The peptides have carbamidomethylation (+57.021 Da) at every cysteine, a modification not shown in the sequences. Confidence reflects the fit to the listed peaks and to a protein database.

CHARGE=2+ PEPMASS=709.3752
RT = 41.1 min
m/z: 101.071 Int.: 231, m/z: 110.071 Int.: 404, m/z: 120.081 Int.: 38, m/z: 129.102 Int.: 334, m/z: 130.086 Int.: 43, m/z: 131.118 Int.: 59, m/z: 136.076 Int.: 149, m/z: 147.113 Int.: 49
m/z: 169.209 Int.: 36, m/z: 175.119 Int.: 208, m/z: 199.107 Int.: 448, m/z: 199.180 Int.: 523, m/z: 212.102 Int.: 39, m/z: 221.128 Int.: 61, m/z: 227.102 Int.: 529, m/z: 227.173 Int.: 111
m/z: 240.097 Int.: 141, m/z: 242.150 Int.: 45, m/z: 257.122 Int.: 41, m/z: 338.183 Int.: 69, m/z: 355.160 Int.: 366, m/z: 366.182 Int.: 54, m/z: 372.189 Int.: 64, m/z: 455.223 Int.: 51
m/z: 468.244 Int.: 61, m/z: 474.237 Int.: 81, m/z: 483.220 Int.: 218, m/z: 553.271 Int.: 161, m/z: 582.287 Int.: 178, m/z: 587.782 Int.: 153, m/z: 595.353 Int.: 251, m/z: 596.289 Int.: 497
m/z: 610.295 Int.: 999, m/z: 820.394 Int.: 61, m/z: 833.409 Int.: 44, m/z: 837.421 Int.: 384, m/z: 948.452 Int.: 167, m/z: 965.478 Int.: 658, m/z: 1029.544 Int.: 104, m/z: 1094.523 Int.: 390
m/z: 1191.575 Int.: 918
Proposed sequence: IIPEQQVGSQYR
P(correct): 0.99
PTMs: none; Molecular formula: C62H100N18O20; Mass error: -0.2 ppm; Explained intensity: 81%; Bond coverage: 8 of 11; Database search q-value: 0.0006; Protein match: Uncharacterized protein (DPMN_089306, A0A9D4KVQ6)
Explained peaks:
m/z: 101.071 Int.: 231 [immonium Q], m/z: 110.071 Int.: 404 [unknown], m/z: 120.081 Int.: 38 [unknown], m/z: 129.102 Int.: 334 [unknown], m/z: 130.086 Int.: 43 [unknown], m/z: 131.118 Int.: 59 [unknown], m/z: 136.076 Int.: 149 [immonium Y], m/z: 147.113 Int.: 49 [unknown]
m/z: 169.209 Int.: 36 [unknown], m/z: 175.119 Int.: 208 [y1], m/z: 199.107 Int.: 448 [internal-PE-CO], m/z: 199.180 Int.: 523 [a2], m/z: 212.102 Int.: 39 [unknown], m/z: 221.128 Int.: 61 [unknown], m/z: 227.102 Int.: 529 [internal-PE], m/z: 227.173 Int.: 111 [b2]
m/z: 240.097 Int.: 141 [unknown], m/z: 242.150 Int.: 45 [unknown], m/z: 257.122 Int.: 41 [internal-QQ], m/z: 338.183 Int.: 69 [y2], m/z: 355.160 Int.: 366 [internal-PEQ], m/z: 366.182 Int.: 54 [unknown], m/z: 372.189 Int.: 64 [internal-QVGS], m/z: 455.223 Int.: 51 [unknown]
m/z: 468.244 Int.: 61 [internal-IPEQ], m/z: 474.237 Int.: 81 [y8-H2O^2+], m/z: 483.220 Int.: 218 [internal-PEQQ], m/z: 553.271 Int.: 161 [y4], m/z: 582.287 Int.: 178 [internal-PEQQV], m/z: 587.782 Int.: 153 [y10-NH3^2+], m/z: 595.353 Int.: 251 [unknown], m/z: 596.289 Int.: 497 [y10^2+]
m/z: 610.295 Int.: 999 [y5], m/z: 820.394 Int.: 61 [y7-NH3], m/z: 833.409 Int.: 44 [unknown], m/z: 837.421 Int.: 384 [y7], m/z: 948.452 Int.: 167 [y8-NH3], m/z: 965.478 Int.: 658 [y8], m/z: 1029.544 Int.: 104 [unknown], m/z: 1094.523 Int.: 390 [y9]
m/z: 1191.575 Int.: 918 [y10]

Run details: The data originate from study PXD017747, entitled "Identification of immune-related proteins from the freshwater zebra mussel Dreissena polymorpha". The sample analysed here came from Dreissena polymorpha. The proteins underwent trypsin digestion. For these measurements the instrument was Q Exactive HF.